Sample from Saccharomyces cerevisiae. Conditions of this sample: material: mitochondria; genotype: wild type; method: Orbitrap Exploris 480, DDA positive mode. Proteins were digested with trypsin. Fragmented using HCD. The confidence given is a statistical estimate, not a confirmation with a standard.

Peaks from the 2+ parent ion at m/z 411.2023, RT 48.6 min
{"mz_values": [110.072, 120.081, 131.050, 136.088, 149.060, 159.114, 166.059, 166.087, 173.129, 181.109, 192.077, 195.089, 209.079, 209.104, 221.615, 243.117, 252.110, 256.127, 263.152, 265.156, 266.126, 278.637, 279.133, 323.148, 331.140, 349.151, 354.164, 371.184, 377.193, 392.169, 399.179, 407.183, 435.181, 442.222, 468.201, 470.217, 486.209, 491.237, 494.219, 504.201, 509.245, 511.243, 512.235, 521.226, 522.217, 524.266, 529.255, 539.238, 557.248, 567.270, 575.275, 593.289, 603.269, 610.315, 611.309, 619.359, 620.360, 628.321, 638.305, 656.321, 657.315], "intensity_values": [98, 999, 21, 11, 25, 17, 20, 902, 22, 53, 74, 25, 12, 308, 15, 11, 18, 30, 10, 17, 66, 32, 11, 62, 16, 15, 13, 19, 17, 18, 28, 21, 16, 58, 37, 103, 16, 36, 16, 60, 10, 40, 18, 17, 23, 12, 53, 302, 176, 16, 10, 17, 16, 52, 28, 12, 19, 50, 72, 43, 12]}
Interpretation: AHGGFSVF
Confidence in the match: secure
Close rivals: none in contention
Mods: none; Molecular formula: C39H52N10O10; Monoisotopic mass: 820.3868 Da; Precursor mass error: +4.0 ppm; Bond coverage: 6 of 7; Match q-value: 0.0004; From protein: ATP synthase subunit beta, mitochondrial (ATP2, P00830); Species: Saccharomyces cerevisiae; Measured neutral mass: 820.390 Da; Termini: one end was not made by the enzyme; Stretches of unproven order: A1-H2
Labelled peaks: 166.087 -> y1+, 265.156 -> y2+, 209.104 -> b2+, 266.126 -> b3+, 323.148 -> b4+, 470.217 -> b5+, 557.248 -> b6+, 656.321 -> b7+, 539.238 -> b6-H2O+, 638.305 -> b7-H2O+, 181.109 -> a2+, 442.222 -> a5+, 529.255 -> a6+, 628.321 -> a7+, 195.089 -> int. HG, 252.110 -> int. HGG, 349.151 -> int. GGFS, 399.179 -> int. HGGF, 110.072 -> Imm-H, 120.081 -> Imm-F